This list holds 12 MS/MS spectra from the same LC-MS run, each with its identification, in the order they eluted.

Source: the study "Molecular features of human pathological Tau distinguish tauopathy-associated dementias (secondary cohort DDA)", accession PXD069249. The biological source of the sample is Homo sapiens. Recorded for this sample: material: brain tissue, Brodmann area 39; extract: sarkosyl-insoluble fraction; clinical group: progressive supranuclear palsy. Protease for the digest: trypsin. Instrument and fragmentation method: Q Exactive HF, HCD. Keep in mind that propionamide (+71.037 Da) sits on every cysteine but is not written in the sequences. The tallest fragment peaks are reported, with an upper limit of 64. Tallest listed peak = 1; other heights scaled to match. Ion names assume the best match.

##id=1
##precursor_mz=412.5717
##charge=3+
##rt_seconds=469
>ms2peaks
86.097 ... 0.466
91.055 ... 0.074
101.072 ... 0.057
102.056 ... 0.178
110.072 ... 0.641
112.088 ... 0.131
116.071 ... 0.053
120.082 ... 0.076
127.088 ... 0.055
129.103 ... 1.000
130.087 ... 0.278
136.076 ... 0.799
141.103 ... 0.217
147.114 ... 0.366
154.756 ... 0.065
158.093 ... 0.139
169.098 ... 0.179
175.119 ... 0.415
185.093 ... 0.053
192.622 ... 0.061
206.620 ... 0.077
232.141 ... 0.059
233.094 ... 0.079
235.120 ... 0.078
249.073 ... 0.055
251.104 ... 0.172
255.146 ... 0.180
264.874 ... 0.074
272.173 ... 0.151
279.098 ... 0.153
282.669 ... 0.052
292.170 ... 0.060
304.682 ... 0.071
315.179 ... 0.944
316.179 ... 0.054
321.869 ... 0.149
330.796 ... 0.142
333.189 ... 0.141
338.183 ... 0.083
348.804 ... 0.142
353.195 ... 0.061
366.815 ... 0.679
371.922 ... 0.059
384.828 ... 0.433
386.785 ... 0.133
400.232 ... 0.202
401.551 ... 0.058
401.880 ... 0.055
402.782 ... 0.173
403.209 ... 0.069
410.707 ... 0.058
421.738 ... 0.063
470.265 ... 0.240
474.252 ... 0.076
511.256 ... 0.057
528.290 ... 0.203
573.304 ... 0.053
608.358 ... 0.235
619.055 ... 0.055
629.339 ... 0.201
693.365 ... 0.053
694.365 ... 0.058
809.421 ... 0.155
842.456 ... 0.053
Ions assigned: 129.103 (y1-H2O), 110.072 (immonium H), 86.097 (immonium L/I), 147.114 (y1), 130.087 (y1-NH3), 470.265 (y8(2+)), 608.358 (y5), 304.682 (y5(2+)), 403.209 (internal APPH), 421.738 (y7(2+))
Potential peptides:
#1 KPAPPHPHLNK: good, 90%
Elemental formula: C57H90N18O13
Stretches of unproven order: K1-A3, P5-H6, P7-N10

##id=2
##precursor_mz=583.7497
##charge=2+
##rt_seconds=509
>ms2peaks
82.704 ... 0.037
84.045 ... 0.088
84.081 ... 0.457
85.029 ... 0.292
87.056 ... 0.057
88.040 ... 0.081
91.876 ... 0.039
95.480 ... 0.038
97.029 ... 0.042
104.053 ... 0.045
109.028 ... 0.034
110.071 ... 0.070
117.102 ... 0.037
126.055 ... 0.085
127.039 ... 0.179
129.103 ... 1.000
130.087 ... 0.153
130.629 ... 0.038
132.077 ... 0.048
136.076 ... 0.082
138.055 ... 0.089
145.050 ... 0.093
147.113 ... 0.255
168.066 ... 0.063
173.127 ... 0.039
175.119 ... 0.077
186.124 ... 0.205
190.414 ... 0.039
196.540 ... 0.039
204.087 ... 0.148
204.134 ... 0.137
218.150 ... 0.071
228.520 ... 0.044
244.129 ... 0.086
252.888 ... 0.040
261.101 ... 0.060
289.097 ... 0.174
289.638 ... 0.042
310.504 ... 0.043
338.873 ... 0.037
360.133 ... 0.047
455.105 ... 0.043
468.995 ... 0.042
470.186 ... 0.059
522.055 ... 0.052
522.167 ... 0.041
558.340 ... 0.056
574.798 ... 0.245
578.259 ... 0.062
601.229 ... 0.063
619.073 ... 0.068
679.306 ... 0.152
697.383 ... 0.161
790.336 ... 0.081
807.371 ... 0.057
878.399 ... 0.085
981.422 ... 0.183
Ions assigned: 129.103 (y1-H2O), 84.081 (immonium K-NH3), 147.113 (y1), 289.097 (b2), 130.087 (y1-NH3), 679.306 (y7), 84.045 (immonium E-H2O), 878.399 (y9), 790.336 (y8-NH3), 218.150 (y2), 261.101 (a2), 470.186 (b4-H2O), 87.056 (a1), 807.371 (y8), 360.133 (b3), 104.053 (immonium M)
Potential peptides:
#1 NCAQGEGSMAK: firm, 99%
Elemental formula: C44H75N15O18S2
Stretches of unproven order: N1-C2, G5-M9

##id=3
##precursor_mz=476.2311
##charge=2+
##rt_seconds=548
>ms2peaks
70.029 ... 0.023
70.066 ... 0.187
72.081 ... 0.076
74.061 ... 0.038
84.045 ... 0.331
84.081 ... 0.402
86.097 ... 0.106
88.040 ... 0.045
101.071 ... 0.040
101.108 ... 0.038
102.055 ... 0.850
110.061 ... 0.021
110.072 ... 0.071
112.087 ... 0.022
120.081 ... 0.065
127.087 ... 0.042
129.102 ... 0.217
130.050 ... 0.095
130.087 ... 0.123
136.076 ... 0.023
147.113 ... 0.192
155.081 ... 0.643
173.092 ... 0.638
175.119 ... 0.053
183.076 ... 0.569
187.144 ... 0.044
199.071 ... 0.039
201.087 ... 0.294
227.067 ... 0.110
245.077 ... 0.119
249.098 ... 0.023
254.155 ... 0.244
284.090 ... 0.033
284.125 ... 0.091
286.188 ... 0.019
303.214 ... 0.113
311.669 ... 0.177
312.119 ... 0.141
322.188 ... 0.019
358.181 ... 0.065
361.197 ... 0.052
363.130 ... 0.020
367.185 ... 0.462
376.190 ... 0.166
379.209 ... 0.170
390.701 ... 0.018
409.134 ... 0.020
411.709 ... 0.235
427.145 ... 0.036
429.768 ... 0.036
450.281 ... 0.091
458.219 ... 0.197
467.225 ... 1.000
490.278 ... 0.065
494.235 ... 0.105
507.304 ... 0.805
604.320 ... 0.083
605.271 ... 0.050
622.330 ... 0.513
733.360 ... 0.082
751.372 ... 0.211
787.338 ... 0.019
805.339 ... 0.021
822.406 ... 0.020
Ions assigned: 467.225 (precursor-H2O(2+)), 102.055 (a1), 507.304 (y4), 173.092 (a2), 183.076 (b2-H2O), 622.330 (y5), 367.185 (y6-H2O(2+)), 84.081 (immonium K-NH3), 84.045 (immonium E-H2O), 201.087 (b2), 254.155 (y4(2+)), 411.709 (y7(2+)), 129.102 (y1-H2O), 751.372 (y6), 147.113 (y1), 311.669 (y5(2+)), 376.190 (y6(2+)), 312.119 (b3-H2O), 130.087 (y1-NH3), 245.077 (internal ED), 303.214 (y2), 227.067 (internal ED-H2O), 450.281 (y3), 604.320 (y5-H2O), 733.360 (y6-H2O), 120.081 (immonium F), 490.278 (y4-NH3), 361.197 (internal GFR), 88.040 (immonium D), 101.108 (immonium K), 427.145 (b4-H2O), 112.087 (immonium R-NH3), 822.406 (y7), 286.188 (y2-NH3), 787.338 (b7-H2O)
Potential peptides:
#1 EAEDGFRK: firm, 99%
Elemental formula: C40H62N12O15
Stretches of unproven order: none

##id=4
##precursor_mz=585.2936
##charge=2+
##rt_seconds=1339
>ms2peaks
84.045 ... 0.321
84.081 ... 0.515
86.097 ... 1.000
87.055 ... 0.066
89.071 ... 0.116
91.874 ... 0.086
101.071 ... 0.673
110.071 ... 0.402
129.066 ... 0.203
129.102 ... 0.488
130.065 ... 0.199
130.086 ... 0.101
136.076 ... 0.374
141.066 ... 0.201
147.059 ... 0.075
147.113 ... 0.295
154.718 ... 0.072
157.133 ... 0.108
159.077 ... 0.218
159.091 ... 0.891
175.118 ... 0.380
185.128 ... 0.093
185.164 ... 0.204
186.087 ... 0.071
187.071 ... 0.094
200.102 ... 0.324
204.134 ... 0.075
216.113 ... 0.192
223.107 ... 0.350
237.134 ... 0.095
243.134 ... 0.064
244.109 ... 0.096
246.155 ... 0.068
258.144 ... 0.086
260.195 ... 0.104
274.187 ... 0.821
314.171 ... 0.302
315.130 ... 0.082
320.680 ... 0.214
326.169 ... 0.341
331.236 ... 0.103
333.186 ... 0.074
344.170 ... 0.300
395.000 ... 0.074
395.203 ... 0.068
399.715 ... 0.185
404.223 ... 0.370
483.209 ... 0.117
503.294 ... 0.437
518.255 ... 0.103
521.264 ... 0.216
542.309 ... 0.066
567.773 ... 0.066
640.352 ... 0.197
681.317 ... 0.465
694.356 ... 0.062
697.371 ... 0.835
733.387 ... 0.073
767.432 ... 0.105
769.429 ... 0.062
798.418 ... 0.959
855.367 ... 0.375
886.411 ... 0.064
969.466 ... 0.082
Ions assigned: 798.418 (y8), 159.091 (immonium W), 697.371 (y7), 101.071 (a2), 503.294 (y5), 110.071 (immonium H), 175.118 (y1), 404.223 (y4), 521.264 (y10(2+)), 320.680 (y6(2+)), 129.066 (b2), 640.352 (y6), 399.715 (y8(2+)), 333.186 (y3), 186.087 (b3), 395.203 (internal TGHV)
Potential peptides:
#1 GAGWTGHVAGTR: firm, 99%
Elemental formula: C50H76N18O15
Stretches of unproven order: G1-A2, G10-T11

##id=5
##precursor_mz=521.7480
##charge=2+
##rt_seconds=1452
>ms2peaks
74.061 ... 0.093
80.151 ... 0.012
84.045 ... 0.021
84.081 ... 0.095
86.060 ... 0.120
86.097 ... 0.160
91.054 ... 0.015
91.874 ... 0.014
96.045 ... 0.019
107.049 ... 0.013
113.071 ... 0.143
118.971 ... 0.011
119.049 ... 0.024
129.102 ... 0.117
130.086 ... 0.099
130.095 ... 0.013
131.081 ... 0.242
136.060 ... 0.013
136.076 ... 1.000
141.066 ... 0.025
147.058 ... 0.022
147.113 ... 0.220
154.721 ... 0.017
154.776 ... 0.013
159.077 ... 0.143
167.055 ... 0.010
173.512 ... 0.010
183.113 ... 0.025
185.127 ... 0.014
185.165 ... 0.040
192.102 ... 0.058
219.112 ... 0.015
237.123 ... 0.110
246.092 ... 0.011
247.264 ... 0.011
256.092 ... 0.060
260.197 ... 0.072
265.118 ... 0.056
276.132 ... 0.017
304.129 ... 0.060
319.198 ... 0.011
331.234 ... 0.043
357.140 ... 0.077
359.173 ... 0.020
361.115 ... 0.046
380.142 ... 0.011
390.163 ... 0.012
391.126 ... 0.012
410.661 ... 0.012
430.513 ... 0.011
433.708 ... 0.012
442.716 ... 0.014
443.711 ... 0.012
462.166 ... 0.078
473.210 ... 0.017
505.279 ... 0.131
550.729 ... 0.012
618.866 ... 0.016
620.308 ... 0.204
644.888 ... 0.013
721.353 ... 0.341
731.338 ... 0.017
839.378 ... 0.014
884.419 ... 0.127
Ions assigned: 136.076 (immonium Y), 721.353 (y6), 131.081 (a2), 147.113 (y1), 620.308 (y5), 86.097 (immonium L/I), 159.077 (b2), 505.279 (y4), 884.419 (y7), 129.102 (y1-H2O), 237.123 (internal TY-CO), 130.086 (y1-NH3), 84.081 (immonium K-NH3), 74.061 (immonium T), 462.166 (internal TDCA), 260.197 (y2), 304.129 (b3-H2O), 265.118 (internal TY), 361.115 (internal DCA), 331.234 (y3), 141.066 (b2-H2O), 359.173 (internal CAI), 442.716 (y7(2+)), 185.127 (internal AI), 391.126 (internal TDC), 433.708 (y7-H2O(2+)), 380.142 (internal YTD), 246.092 (internal CA)
Potential peptides:
#1 GTYTDCAIK: firm, 99%
Elemental formula: C44H71N11O16S
Stretches of unproven order: G1-T2

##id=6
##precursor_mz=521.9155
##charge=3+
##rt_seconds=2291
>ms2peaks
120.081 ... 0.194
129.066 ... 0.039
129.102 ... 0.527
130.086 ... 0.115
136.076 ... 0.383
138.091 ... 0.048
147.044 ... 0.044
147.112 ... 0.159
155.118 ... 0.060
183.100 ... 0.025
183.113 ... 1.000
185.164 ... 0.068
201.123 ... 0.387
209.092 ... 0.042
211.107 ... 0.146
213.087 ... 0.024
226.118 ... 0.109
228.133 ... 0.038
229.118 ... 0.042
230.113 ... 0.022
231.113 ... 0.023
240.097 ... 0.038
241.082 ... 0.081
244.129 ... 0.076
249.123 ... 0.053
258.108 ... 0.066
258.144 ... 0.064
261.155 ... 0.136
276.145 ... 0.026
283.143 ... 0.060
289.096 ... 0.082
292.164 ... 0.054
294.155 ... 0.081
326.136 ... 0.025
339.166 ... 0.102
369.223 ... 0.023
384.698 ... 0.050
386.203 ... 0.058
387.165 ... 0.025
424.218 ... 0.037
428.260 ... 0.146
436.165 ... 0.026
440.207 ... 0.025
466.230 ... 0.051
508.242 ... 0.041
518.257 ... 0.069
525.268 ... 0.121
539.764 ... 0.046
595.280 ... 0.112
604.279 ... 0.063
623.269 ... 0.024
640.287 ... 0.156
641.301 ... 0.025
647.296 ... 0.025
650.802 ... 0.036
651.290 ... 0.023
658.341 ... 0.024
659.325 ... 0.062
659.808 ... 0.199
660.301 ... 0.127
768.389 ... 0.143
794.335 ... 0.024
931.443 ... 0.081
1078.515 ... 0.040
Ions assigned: 129.102 (y1-H2O), 201.123 (a2), 136.076 (immonium Y), 659.808 (y10-NH3(2+)), 120.081 (immonium F), 147.112 (y1), 640.287 (y5), 211.107 (b2-H2O), 768.389 (y6), 261.155 (y2), 525.268 (y4), 130.086 (y1-NH3), 595.280 (y9-H2O(2+)), 339.166 (b3-H2O), 931.443 (y7), 244.129 (y2-NH3), 258.108 (internal QE), 604.279 (y9(2+)), 292.164 (internal YK), 466.230 (y7(2+)), 384.698 (y6(2+)), 539.764 (y8(2+)), 229.118 (b2), 508.242 (y4-NH3), 1078.515 (y8), 240.097 (internal QE-H2O), 228.133 (internal VQ), 424.218 (y3), 623.269 (y5-NH3), 230.113 (internal QE-CO)
Potential peptides:
#1 EVQEFYKDTYNK: firm, 99%
Elemental formula: C71H102N16O24
Stretches of unproven order: E1-V2

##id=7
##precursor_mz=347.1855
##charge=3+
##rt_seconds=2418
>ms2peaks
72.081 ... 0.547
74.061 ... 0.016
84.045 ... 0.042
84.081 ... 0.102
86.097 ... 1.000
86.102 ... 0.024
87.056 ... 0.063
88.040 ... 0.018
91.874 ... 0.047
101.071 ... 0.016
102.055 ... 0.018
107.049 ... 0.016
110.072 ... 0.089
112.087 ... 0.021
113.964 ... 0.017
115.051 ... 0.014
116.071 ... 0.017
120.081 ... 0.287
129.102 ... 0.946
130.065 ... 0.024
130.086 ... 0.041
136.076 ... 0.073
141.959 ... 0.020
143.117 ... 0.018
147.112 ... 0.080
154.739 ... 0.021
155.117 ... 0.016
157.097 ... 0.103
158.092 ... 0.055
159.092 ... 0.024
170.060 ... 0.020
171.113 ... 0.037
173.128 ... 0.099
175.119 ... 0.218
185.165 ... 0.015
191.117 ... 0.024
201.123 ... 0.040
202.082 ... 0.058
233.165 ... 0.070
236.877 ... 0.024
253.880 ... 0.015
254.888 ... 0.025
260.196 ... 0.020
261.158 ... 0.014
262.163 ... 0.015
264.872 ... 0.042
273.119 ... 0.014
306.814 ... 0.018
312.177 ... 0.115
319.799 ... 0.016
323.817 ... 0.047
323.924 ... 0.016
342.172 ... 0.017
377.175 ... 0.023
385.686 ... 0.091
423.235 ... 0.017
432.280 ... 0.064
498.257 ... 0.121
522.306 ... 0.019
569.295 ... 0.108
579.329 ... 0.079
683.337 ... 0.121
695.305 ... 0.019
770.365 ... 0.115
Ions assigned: 86.097 (immonium L/I), 129.102 (a2), 72.081 (immonium V), 175.119 (y1), 498.257 (y3), 683.337 (y5), 312.177 (y2), 770.365 (y6), 569.295 (y4), 157.097 (b2), 173.128 (internal LS-CO), 385.686 (y6(2+)), 110.072 (immonium H), 87.056 (immonium N), 202.082 (internal SN), 158.092 (y1-NH3), 201.123 (internal LS), 159.092 (immonium W), 377.175 (y6-NH3(2+)), 112.087 (immonium R-NH3), 342.172 (y5(2+)), 273.119 (internal SNA)
Potential peptides:
#1 GVLSNAWHR: firm, 99%
Elemental formula: C46H70N16O12
Stretches of unproven order: G1-V2

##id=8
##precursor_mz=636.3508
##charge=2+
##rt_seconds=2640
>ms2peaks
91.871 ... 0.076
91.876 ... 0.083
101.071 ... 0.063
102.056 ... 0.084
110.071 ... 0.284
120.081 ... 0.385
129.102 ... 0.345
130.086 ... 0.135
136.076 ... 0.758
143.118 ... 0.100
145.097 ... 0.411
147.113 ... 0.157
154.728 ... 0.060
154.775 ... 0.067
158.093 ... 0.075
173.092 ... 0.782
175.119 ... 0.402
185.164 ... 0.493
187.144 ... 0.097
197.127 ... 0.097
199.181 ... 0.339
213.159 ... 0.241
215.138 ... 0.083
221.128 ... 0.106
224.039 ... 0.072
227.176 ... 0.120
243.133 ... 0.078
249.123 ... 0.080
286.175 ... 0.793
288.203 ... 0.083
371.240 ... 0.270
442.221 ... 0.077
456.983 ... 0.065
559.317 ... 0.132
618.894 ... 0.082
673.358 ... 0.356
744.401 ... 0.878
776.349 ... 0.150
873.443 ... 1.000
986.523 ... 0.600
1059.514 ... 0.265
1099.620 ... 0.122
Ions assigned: 873.443 (y8), 744.401 (y7), 286.175 (b3), 173.092 (b2), 986.523 (y9), 145.097 (a2), 175.119 (y1), 673.358 (y6), 199.181 (internal LL-CO), 371.240 (y3), 559.317 (y5), 1099.620 (y10), 227.176 (internal LL), 197.127 (internal PV), 102.056 (immonium E), 215.138 (internal LE-CO), 243.133 (internal LE), 158.093 (y1-NH3)
Potential peptides:
#1 TALLEANSTPVR: firm, 99%
Elemental formula: C54H94N16O19
Stretches of unproven order: T1-A2, S8-T9, P10-V11

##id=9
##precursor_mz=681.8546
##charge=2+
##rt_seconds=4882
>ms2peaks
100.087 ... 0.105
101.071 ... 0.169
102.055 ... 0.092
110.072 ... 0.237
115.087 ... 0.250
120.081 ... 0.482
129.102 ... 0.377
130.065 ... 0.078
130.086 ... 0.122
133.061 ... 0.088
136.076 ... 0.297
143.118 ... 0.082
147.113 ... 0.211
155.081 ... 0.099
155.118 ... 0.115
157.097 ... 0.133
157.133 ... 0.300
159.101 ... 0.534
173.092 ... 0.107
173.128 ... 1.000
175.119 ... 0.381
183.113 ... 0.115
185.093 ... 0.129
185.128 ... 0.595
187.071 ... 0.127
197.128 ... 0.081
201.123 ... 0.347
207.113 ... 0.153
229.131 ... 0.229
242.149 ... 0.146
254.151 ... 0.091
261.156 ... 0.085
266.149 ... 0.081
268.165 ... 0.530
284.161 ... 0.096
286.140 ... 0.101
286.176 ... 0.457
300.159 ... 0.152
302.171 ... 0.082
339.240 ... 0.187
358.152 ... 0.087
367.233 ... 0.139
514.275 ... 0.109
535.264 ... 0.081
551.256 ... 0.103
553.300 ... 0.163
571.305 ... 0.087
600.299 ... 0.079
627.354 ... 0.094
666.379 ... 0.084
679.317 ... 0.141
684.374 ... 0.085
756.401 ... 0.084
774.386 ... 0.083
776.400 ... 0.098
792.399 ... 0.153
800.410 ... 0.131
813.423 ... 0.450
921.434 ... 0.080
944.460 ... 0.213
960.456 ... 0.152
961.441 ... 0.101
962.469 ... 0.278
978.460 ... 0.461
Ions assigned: 129.102 (y1-H2O), 147.113 (y1), 101.071 (immonium Q), 792.399 (y6), 679.317 (y5), 130.086 (y1-NH3), 551.256 (y4), 102.055 (a1), 571.305 (b4), 684.374 (b5), 666.379 (b5-H2O), 921.434 (y7)
Potential peptides:
#1 ERREIQAWM[+15.9949]K: good, 90%
Elemental formula: C58H95N19O17S
Stretches of unproven order: E1-R3, A7-M9

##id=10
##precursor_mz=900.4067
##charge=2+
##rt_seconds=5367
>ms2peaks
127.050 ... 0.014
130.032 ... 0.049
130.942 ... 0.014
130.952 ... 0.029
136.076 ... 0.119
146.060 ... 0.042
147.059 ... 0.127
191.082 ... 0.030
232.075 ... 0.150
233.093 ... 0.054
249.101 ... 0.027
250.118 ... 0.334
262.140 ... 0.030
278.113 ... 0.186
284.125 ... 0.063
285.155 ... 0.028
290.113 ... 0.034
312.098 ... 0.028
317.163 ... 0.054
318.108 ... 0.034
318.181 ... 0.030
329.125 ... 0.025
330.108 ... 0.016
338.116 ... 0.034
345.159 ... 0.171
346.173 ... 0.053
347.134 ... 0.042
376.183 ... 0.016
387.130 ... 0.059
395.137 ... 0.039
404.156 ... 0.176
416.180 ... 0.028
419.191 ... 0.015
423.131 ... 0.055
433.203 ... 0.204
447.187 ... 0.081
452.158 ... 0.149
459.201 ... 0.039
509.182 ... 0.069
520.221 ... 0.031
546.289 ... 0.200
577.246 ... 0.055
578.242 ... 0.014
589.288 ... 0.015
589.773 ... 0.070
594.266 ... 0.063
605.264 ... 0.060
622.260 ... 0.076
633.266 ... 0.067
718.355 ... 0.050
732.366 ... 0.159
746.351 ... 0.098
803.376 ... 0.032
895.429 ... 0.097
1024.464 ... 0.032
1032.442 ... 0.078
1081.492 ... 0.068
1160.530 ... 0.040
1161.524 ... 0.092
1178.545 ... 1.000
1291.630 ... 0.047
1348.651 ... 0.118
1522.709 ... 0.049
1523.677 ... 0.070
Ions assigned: 1178.545 (y10), 250.118 (a2), 433.203 (y4), 546.289 (y5), 278.113 (b2), 345.159 (internal CGL), 732.366 (y6), 232.075 (internal CG), 452.158 (b3), 136.076 (immonium Y), 1348.651 (y12), 746.351 (internal PGEYWL), 895.429 (y7), 1161.524 (y10-NH3), 447.187 (internal PGEY), 622.260 (b5), 589.773 (y10(2+)), 509.182 (b4), 1081.492 (y9), 633.266 (internal PGEYW), 284.125 (internal PGE), 594.266 (a5), 1522.709 (y13), 1291.630 (y11), 1160.530 (y10-H2O), 395.137 (internal YCG), 338.116 (internal YC), 1024.464 (y8), 262.140 (y2), 285.155 (internal LGN), 416.180 (y4-NH3), 376.183 (y3)
Potential peptides:
#1 NYCGLPGEYWLGNDK: firm, 99%
Elemental formula: C81H114N20O25S
Stretches of unproven order: N1-Y2, D14-K15

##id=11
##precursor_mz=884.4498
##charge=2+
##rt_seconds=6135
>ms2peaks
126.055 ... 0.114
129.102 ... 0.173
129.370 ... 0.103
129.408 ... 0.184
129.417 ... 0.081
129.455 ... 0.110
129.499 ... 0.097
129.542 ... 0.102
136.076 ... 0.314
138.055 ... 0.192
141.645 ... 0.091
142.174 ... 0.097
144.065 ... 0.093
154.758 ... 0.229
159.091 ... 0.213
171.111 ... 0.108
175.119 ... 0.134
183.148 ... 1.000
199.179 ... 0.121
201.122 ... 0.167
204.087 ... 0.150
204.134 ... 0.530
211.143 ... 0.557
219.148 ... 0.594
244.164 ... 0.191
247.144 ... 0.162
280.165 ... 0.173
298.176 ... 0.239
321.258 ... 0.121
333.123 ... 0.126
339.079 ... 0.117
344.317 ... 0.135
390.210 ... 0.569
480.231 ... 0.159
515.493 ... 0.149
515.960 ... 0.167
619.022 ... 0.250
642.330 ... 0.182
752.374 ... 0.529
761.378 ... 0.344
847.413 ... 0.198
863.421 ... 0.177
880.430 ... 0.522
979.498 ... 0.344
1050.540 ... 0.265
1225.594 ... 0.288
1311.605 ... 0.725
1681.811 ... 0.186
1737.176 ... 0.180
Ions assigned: 183.148 (internal PL-CO), 1311.605 (y11), 219.148 (a2), 390.210 (y3), 211.143 (internal PL), 204.134 (y2), 752.374 (y6), 880.430 (y7), 979.498 (y8), 761.378 (y13(2+)), 136.076 (immonium Y), 1050.540 (y9), 298.176 (internal PLS), 159.091 (immonium W), 642.330 (internal PLSCAV), 280.165 (internal PLS-H2O), 129.102 (y1-H2O), 201.122 (internal LS), 247.144 (b2), 333.123 (internal SCA), 171.111 (internal AV)
Potential peptides:
#1 VFPLSCAVQQYAWGK: firm, 99%
Elemental formula: C83H122N20O21S
Stretches of unproven order: V1-F2, P3-L4, S5-C6, Q10-A12, G14-K15

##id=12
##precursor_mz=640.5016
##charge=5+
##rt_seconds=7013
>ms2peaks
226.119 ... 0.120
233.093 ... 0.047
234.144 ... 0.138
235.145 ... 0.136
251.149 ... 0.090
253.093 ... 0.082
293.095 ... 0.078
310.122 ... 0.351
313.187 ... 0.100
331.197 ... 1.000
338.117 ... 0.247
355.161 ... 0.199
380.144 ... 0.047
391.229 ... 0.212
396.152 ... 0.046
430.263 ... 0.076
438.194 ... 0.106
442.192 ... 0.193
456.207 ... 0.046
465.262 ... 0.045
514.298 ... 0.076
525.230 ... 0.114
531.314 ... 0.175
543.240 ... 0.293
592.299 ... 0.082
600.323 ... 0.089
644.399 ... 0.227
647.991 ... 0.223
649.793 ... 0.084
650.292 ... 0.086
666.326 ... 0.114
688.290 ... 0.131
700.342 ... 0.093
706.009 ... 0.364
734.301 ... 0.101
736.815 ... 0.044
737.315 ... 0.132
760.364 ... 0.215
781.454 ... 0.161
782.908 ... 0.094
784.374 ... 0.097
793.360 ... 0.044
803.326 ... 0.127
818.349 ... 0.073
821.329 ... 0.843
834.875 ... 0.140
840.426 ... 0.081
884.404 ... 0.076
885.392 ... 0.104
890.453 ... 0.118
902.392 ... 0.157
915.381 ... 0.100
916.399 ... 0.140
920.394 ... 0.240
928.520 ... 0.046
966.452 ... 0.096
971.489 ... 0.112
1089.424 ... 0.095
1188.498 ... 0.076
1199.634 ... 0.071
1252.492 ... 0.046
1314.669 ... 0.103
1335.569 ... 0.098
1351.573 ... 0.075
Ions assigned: 331.197 (y3), 821.329 (b7), 706.009 (y18(3+)), 310.122 (internal YC-CO), 543.240 (b5), 338.117 (internal YC), 920.394 (b8), 644.399 (y6), 647.991 (y17(3+)), 760.364 (y19(3+)), 391.229 (y7(2+)), 355.161 (internal PQE), 442.192 (b4), 531.314 (y5), 781.454 (y7), 902.392 (b8-H2O), 234.144 (y2), 688.290 (b6-H2O), 803.326 (b7-H2O), 226.119 (internal PQ), 525.230 (b5-H2O), 971.489 (y17(2+)), 1314.669 (y12), 734.301 (internal PQETYD), 313.187 (y3-H2O), 782.908 (y14(2+)), 251.149 (internal HL), 600.323 (y11(2+)), 253.093 (internal DH), 840.426 (y15(2+)), 514.298 (y9(2+)), 430.263 (y4), 1199.634 (y11), 380.144 (internal TYD), 928.520 (y8), 456.207 (internal PQET)
Potential peptides:
#1 SPQETYDVYCYVDHLDGDVFHLTVPSK: firm, 99%
Elemental formula: C144H208N34O47S
Stretches of unproven order: S1-E4, Y6-D7, Y11-V12, H14-L15, G17-D18, S26-K27